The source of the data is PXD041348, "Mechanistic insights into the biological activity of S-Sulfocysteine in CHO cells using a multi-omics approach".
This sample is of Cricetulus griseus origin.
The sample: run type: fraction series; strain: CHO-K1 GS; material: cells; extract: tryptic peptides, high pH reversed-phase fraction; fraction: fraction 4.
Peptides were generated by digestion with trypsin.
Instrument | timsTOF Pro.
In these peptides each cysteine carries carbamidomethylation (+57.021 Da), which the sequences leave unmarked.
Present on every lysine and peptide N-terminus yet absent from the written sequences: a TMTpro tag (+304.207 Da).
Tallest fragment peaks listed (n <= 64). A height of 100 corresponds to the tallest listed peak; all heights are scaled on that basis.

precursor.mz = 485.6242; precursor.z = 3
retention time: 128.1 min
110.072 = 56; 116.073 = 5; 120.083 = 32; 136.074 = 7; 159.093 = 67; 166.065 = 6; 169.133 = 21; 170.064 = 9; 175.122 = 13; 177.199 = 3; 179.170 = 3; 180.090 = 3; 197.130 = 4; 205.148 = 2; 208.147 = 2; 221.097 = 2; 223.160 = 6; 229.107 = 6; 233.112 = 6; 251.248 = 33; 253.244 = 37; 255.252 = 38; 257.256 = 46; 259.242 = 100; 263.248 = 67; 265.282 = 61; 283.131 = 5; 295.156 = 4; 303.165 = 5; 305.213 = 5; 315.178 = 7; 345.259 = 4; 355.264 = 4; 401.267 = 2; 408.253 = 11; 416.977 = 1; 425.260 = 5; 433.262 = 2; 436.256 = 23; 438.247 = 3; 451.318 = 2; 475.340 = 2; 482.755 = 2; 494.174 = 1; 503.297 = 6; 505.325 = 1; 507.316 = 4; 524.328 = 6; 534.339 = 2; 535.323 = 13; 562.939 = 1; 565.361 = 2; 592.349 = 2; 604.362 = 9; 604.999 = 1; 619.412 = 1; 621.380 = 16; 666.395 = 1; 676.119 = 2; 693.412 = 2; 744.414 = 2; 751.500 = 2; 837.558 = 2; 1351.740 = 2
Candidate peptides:
#1 MVWLPVLHR	0.75
Observed mass: 1453.851 Da
Peak assignments: immonium H = 110.072, immonium W = 159.093, y1 = 175.122, intact tag = 305.213, a1 = 408.253, y3 = 425.260, b1 = 436.256, y4 = 524.328, b2 = 535.323, y5-NH3 = 604.362, y5 = 621.380, a3 = 693.412